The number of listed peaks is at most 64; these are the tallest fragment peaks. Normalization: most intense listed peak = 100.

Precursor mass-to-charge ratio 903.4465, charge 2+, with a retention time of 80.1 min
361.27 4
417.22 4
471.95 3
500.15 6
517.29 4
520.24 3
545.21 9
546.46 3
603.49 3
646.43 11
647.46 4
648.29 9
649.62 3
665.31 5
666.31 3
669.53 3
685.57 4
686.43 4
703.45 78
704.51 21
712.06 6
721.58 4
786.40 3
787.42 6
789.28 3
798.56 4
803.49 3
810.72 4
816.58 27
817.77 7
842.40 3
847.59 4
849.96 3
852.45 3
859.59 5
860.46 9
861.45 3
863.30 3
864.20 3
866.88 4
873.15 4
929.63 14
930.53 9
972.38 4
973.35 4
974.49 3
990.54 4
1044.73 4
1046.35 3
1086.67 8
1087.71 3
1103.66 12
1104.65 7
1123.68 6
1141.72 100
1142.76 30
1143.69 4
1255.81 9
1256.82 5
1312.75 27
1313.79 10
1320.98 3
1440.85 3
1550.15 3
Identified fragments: 417.22 y3 +LER; 545.21 y5 +GA; 646.43 y6 +T; 703.45 y7 +G; 816.58 y8 +I; 929.63 y9 +L; 1044.73 y10 +D; 1141.72 y11 +P; 1255.81 y12 +N; 1312.75 y13 +G; 1440.85 y14 +Q; 665.31 b6; 990.54 b9 +PDL; 1103.66 b10 +I; 798.56 y8-H2O; 1123.68 y11-H2O; 648.29 b6-NH3; 860.46 b8-NH3; 1086.67 b10-NH3; 666.31 b6 iso1; 704.51 y7 iso1; 817.77 y8 iso1; 861.45 b8-NH3 iso1; 930.53 y9 iso1; 1087.71 b10-NH3 iso1; 1104.65 b10 iso1; 1142.76 y11 iso1; 1256.82 y12 iso1; 1313.79 y13 iso1
Peptide call: YAMQGNPDLIGTGALER
Certainty: secure, 99%
PTMs: none
Molecular formula: C77H124N22O26S
Error: +0.4 ppm
Observed mass: 1804.878 Da

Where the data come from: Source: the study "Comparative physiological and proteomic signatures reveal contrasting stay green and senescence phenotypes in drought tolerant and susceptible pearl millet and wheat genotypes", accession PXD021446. The study's record names Triticum aestivum and [Pennisetum] glaucum subsp. monodii. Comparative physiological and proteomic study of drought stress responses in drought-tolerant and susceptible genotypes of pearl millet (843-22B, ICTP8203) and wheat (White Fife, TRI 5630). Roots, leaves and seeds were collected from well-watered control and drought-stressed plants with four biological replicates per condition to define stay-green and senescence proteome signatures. The sample: extract: total protein, SDS-PAGE pre-fractionated, in-gel tryptic digest. The proteins had been digested by trypsin. Mass spectrometer LTQ Orbitrap Elite, fragmentation CID. Low-resolution MS/MS; allow 0.5 m/z on fragment masses.